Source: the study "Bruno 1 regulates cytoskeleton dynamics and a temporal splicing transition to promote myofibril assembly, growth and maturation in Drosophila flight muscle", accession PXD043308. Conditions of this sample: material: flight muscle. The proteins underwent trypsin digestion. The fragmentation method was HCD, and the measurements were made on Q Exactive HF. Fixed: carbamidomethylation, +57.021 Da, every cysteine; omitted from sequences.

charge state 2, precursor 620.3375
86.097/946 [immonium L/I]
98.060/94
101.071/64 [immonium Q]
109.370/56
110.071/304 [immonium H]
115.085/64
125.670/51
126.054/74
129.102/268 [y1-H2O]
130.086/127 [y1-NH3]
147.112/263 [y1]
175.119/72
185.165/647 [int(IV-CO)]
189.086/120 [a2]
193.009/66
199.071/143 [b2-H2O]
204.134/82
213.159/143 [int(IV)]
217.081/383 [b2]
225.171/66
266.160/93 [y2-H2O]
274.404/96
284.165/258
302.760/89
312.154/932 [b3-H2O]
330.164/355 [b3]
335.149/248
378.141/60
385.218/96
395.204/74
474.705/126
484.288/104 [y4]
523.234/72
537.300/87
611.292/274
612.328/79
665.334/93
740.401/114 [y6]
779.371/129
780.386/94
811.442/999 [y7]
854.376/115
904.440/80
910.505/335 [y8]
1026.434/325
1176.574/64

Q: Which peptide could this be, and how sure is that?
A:
#1 DTIVAQQSLHK | 99%

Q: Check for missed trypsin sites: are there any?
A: None present.